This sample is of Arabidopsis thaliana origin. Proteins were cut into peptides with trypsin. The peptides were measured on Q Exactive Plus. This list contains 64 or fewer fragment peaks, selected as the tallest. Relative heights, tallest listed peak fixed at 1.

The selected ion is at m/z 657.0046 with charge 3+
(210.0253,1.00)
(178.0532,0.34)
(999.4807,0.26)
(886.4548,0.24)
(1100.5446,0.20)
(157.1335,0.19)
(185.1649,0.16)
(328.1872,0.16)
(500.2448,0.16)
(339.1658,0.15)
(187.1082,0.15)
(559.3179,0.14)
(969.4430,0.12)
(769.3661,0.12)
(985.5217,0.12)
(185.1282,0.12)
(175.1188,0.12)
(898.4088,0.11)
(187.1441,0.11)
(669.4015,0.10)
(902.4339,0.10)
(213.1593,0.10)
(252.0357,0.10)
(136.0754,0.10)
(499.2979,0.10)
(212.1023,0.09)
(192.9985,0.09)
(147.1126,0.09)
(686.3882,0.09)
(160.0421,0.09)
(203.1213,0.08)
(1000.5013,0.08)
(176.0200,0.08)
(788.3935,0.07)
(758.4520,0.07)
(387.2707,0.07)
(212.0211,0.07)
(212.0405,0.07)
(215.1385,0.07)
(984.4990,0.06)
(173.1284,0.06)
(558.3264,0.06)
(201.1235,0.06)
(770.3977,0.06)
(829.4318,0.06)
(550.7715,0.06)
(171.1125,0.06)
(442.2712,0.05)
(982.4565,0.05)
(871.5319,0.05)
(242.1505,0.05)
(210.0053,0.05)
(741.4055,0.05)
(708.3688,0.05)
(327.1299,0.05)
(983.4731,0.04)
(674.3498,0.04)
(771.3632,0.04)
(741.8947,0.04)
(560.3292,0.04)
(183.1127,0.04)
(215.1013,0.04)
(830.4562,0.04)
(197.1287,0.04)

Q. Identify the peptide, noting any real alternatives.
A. AIVNSDLGVTPNNDGDVIR
Conf.: 99%

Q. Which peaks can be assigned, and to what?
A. {"175.1188": "y1", "387.2707": "y3", "559.3179": "y5", "674.3498": "y6", "788.3935": "y7", "902.4339": "y8", "999.4807": "y9", "500.2448": "y9++", "1100.5446": "y10", "550.7715": "y10++", "185.1282": "b2", "770.3977": "b8", "771.3632": "y7-NH3", "982.4565": "y9-NH3", "157.1335": "a2", "328.1872": "internal DVI"}

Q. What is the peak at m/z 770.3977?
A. The ion at m/z 770.3977 is b8, corresponding to the first 8 residues (AIVNSDLG), charge 1+.

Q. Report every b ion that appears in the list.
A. b2 and b8.

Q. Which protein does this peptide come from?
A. Ribosome-recycling factor, chloroplastic (RRF, Q9M1X0), residues 171 to 189; it is shared, with other genes numbering 2.

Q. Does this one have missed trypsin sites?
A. Count: 0.